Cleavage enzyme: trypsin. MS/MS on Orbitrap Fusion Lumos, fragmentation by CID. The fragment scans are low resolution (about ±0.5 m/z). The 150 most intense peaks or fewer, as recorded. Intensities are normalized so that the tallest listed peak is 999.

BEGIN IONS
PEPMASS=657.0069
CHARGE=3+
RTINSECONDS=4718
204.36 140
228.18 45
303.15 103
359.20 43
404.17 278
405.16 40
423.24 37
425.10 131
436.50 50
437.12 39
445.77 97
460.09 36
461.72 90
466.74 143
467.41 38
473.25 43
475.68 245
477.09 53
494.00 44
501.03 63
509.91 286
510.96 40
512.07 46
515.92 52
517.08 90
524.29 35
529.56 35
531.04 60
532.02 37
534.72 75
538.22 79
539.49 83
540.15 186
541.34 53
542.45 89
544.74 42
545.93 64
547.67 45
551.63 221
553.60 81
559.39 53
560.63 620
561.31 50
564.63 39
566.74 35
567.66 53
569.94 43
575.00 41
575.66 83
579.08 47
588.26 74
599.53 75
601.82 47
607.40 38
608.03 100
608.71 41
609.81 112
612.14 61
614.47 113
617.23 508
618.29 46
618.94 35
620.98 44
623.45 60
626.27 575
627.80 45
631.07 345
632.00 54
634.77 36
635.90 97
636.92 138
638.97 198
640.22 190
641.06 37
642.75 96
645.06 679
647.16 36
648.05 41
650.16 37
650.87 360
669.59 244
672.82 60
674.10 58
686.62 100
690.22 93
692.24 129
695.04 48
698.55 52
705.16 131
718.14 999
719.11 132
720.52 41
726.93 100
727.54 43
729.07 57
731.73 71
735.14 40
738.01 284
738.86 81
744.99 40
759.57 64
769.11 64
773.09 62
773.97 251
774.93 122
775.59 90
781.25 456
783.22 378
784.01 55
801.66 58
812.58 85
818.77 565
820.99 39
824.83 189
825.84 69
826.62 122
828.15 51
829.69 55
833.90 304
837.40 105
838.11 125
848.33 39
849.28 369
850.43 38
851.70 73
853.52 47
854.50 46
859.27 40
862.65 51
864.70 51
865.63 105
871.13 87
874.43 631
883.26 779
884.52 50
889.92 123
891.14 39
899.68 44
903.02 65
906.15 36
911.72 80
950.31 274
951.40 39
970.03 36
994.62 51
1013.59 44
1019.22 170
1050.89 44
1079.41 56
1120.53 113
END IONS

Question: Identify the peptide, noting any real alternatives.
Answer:
* LNVHIDPTETMSNLTVGK (99%)

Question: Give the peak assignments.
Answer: 303.15 y3, 404.17 y4, 405.16 y4 M+1, 425.10 y8^2+, 445.77 b8^2+, 475.68 y9^2+, 517.08 y5, 540.15 y10^2+, 551.63 b10-H2O^2+, 560.63 b10^2+, 617.23 b11-H2O^2+, 626.27 b11^2+, 631.07 y6, 632.00 y6 M+1, 650.87 p-H2O^3+, 669.59 b12^2+, 692.24 b6, 718.14 y7, 719.11 y7 M+1, 726.93 b13^2+, 783.22 b14^2+, 824.83 b15-H2O^2+, 833.90 b15^2+, 849.28 y8, 850.43 y8 M+1, 871.13 y16^2+, 874.43 b16-H2O^2+, 883.26 b16^2+, 911.72 b17^2+, 950.31 y9, 951.40 y9 M+1, 1019.22 b9, 1079.41 y10, 1120.53 b10

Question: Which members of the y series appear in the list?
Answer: y3, y4, y5, y6, y7, y8, y9, y10 and y16.

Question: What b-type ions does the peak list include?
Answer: b6, b8, b9, b10, b11, b12, b13, b14, b15, b16 and b17.